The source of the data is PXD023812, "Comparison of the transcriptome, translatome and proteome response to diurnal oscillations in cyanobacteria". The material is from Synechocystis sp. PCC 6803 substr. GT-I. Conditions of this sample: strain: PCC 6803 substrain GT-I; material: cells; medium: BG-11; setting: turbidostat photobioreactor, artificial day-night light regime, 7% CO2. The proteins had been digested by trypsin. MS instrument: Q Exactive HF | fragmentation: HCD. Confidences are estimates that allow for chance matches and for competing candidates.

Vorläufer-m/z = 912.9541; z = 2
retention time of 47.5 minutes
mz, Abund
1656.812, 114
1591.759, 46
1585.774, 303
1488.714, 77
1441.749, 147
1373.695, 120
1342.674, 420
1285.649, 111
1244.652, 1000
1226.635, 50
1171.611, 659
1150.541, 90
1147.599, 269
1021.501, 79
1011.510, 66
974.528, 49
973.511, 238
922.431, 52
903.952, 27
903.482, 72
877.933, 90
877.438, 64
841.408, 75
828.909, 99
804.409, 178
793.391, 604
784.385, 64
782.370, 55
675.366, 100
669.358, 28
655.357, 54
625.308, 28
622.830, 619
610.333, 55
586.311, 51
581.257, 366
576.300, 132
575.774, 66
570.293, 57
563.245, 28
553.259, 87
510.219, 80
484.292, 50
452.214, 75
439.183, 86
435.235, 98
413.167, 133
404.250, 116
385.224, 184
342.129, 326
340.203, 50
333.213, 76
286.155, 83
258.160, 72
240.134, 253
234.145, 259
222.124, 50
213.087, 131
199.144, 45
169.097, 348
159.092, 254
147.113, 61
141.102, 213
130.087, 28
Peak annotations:
y1-NH3 130.09
a2 141.10
y1 147.11
b2 169.10
internal PD 213.09
b3-H2O 222.12
y2 234.15
b3 240.13
y3 333.21
internal PDE 342.13
y4 404.25
internal APDE 413.17
internal PDEP 439.18
b5 452.21
internal PAPDE 510.22
a6 553.26
b6-H2O 563.25
internal PPFVE 570.29
y6 576.30
b6 581.26
y12++ 622.83
internal PPFVEV 669.36
y7 675.37
y15-H2O++ 784.39
y15++ 793.39
y8 804.41
y16++ 828.91
y17++ 877.44
y17++ iso1 877.93
y9 903.48
prec-H2O++ 903.95
b9 922.43
b10 1021.50
y11 1147.60
b11 1150.54
y12-H2O 1226.64
y12 1244.65
y13 1373.70
y14 1488.71
y15 1585.77
b16 1591.76
y16 1656.81
Candidate peptides:
- APAPDEPPFVEVGDAVSK: 99%
Elemental formula: C82H125N19O28; Monoisotopic mass: 1823.8941 Da; Precursor error: -0.3 ppm; Share of listed intensity explained: 71%; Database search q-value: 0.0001; Protein match: Biotin carboxyl carrier protein of acetyl-CoA carboxylase (accB, Q55120); Position in protein: 91-108; Protein's organism: Synechocystis sp.; Precursor neutral mass: 1823.894 Da